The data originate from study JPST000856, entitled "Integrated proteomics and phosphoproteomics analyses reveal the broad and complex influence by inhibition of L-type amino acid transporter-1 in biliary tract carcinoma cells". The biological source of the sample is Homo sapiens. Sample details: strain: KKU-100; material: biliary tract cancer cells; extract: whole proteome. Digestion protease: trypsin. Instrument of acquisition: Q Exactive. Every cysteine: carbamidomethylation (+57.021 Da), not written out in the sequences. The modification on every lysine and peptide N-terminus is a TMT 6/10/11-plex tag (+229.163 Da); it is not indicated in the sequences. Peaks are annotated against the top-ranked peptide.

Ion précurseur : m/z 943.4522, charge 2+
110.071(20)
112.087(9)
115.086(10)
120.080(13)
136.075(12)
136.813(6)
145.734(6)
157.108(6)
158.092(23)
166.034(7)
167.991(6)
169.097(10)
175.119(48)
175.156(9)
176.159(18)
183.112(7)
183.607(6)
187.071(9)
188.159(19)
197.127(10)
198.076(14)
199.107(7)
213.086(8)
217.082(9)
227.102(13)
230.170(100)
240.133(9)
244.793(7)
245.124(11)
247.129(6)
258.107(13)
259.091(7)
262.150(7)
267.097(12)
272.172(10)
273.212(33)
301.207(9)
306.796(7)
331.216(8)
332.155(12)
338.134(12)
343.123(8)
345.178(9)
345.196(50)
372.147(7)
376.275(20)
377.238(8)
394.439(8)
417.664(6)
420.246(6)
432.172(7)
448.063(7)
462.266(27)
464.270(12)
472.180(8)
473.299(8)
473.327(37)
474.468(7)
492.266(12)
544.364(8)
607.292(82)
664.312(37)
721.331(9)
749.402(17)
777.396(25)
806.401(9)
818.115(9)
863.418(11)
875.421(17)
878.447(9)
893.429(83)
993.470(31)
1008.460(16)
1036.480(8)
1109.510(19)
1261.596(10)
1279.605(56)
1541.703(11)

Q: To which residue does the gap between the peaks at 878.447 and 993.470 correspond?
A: Gap 115.023: aspartate (D), residue mass 115.027.

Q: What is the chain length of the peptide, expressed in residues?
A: Residue count: 16.

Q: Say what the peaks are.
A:
imm(R-NH3)	112.09
imm(F)	120.08
y1-H2O	157.11
y1-NH3	158.09
y1	175.12
internal-GE	187.07
internal-TD	217.08
cleaved tag	230.17
y2-NH3	245.12
internal-AGE	258.11
y2	262.15
y3-NH3	332.16
b1	345.20
y4	462.27
a2	464.27
b2	492.27
b3	607.29
b4	664.31
a5	749.40
b5	777.40
y8	806.40
y9-H2O	875.42
b6	878.45
y9	893.43
b7	993.47
y10	1008.46
y11	1109.51
y13-H2O	1261.60
y13	1279.61
y15	1541.70

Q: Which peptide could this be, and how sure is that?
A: DFDGLTDSSAGELSSR (confidence 0.99)

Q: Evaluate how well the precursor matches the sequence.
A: By calculation the m/z is 943.4525, which means an error of -0.3 ppm.

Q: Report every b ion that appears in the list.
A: b1, b2, b3, b4, b5, b6 and b7.

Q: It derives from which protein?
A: Kinesin-like protein KIF13A (KIF13A, Q9H1H9), residues 1746 to 1761.

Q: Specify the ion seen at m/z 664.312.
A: The signal at m/z 664.312 corresponds to b4, namely the first 4 residues (DFDG), charge 1+.